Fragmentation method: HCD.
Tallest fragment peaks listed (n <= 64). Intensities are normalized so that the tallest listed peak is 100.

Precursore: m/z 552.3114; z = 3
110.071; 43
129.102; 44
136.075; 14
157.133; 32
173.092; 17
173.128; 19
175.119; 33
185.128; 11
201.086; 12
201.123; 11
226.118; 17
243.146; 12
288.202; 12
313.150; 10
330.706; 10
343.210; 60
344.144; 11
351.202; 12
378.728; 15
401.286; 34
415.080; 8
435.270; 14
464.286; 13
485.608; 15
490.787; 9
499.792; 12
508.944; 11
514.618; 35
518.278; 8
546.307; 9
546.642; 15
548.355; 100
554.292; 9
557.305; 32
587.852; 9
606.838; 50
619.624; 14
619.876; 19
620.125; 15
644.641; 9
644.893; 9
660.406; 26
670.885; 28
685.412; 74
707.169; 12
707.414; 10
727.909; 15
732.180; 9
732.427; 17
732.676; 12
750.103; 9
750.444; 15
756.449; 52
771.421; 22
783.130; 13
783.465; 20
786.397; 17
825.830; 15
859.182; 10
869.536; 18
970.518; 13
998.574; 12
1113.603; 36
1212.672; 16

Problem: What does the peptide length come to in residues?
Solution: Residue count: 14.

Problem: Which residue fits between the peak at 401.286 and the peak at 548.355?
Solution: The difference is 147.069, which corresponds to phenylalanine (F), residue mass 147.068.

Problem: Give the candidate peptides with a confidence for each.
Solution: LSNKVDELAHFLLR 99%

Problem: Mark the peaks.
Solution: 175.119 [y1]; 288.202 [y2]; 401.286 [y3]; 548.355 [y4]; 685.412 [y5]; 343.210 [y5++]; 756.449 [y6]; 378.728 [y6++]; 869.536 [y7]; 435.270 [y7++]; 998.574 [y8]; 499.792 [y8++]; 1113.603 [y9]; 557.305 [y9++]; 1212.672 [y10]; 606.838 [y10++]; 670.885 [y11++]; 727.909 [y12++]; 485.608 [y12+++]; 771.421 [y13++]; 514.618 [y13+++]; 201.123 [b2]; 786.397 [b7]; 970.518 [b9]; 554.292 [b10++]; 490.787 [y8-H2O++]; 173.128 [a2]; 546.307 [parent-H2O+++]; 546.642 [parent-NH3+++]; 157.133 [int LA-CO]; 185.128 [int LA]; 243.146 [int NK]; 344.144 [int VDE]; 110.071 [H immonium]